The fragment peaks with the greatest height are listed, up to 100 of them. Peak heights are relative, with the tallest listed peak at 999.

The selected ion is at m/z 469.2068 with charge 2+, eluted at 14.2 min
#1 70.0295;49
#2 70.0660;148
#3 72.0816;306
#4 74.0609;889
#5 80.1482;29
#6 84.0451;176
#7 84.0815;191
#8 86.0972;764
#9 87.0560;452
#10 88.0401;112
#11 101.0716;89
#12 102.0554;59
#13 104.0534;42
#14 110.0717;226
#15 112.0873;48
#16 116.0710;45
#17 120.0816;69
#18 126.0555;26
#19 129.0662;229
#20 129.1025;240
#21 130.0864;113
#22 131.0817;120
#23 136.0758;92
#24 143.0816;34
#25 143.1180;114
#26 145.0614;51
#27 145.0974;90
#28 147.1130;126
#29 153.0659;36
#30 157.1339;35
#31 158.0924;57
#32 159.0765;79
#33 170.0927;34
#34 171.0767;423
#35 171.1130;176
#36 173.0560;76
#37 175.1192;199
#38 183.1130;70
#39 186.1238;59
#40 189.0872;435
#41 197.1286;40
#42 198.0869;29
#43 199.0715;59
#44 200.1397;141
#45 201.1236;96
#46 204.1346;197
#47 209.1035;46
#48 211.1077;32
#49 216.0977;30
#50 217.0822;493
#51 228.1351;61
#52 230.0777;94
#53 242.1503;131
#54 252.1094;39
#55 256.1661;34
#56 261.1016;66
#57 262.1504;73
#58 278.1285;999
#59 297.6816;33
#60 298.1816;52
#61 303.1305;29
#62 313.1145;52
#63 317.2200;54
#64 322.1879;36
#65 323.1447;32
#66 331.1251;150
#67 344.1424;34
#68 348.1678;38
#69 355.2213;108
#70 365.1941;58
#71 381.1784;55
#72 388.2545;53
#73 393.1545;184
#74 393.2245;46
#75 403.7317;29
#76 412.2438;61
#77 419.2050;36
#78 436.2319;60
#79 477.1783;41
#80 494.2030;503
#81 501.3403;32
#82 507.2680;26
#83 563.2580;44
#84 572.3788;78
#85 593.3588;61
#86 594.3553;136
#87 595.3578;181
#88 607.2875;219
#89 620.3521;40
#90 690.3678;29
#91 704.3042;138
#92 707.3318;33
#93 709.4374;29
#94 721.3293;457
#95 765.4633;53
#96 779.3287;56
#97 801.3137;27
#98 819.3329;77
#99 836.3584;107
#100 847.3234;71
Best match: TDNLTDCR
Match confidence: high, 99%
Alternative assignments: none
Formula: C35H60N12O16S
Monoisotopic mass: 936.3971 Da
Mass error: +2.1 ppm
Share of listed intensity explained: 53%
Backbone bonds with an ion: 7 of 7
Neutral mass: 936.399 Da
Order not fixed by the main ion series: none
Identified fragments: y1 (175.1192) | y2 (278.1285) | y3 (393.1545) | y4 (494.2030) | y5 (607.2875) | y6 (721.3293) | y7 (836.3584) | b2 (217.0822) | b3 (331.1251) | y1-NH3 (158.0924) | y2-NH3 (261.1016) | y4-NH3 (477.1783) | y6-NH3 (704.3042) | y7-NH3 (819.3329) | b2-H2O (199.0715) | b3-H2O (313.1145) | a1 (74.0609) | a2 (189.0872) | a3 (303.1305) | internal NL-CO (200.1397) | internal NL (228.1351) | internal DN (230.0777) | immonium L/I (86.0972) | immonium N (87.0560) | immonium D (88.0401) | immonium R-NH3 (112.0873)

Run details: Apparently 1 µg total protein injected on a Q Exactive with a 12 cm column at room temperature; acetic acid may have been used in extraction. Proteins were cut into peptides with trypsin. Tandem mass spectra were obtained by HCD.